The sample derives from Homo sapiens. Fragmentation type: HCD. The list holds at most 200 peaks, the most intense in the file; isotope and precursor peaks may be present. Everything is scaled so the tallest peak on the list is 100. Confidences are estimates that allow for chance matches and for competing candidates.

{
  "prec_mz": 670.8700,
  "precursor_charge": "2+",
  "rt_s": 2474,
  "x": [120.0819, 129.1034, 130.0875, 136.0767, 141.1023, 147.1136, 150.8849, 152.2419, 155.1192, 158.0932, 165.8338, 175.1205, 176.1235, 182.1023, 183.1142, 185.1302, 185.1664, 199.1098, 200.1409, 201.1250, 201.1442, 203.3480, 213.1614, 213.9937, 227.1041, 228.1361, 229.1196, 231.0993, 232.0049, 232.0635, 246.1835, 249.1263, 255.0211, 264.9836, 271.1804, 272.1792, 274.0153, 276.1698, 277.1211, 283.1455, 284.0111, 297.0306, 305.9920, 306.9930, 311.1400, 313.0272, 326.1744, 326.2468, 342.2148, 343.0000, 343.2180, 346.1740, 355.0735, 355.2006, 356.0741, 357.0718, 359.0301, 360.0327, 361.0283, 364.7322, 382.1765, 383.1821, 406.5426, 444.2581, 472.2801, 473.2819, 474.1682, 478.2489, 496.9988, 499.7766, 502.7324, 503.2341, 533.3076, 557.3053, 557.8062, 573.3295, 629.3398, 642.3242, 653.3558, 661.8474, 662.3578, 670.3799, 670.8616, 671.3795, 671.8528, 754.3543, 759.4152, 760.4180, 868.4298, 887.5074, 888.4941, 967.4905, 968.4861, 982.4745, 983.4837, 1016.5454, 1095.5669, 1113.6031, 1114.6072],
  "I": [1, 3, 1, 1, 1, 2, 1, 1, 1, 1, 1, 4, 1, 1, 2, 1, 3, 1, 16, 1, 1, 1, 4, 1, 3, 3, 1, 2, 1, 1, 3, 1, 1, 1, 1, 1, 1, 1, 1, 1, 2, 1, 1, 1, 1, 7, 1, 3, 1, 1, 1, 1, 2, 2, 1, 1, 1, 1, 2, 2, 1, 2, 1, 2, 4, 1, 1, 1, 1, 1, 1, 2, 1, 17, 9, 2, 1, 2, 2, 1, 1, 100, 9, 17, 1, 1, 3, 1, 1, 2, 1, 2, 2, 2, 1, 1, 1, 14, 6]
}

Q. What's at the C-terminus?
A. Lysine [K].

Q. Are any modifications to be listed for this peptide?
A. Modifications to report: none.

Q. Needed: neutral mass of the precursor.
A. It comes to 1339.725 Da, via (m/z − 1.00728) × 2.

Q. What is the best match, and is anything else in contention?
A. NIPEKWTPEVK, near certain

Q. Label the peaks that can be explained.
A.
  147.1136 y1
  246.1835 y2
  472.2801 y4
  573.3295 y5
  759.4152 y6
  887.5074 y7
  444.2581 y7^2+
  1016.5454 y8
  1113.6031 y9
  557.3053 y9^2+
  228.1361 b2
  129.1034 y1-H2O
  130.0875 y1-NH3
  499.7766 y8-H2O^2+
  200.1409 a2
  662.3578 parent-NH3^2+
  199.1098 int TP
  201.1250 int EV-CO
  227.1041 int PE
  229.1196 int EV
  326.1744 int PEV
  355.2006 int PEK
  201.1442 a2 13C
  473.2819 y4 13C
  557.8062 y9^2+ 13C
  760.4180 y6 13C
  1114.6072 y9 13C

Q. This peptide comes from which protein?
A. Transforming protein RhoA (RHOA, P61586), residues 94 to 104; number of other genes with the same peptide: 1.

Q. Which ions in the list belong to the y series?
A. y1, y2, y4, y5, y6, y7, y8 and y9.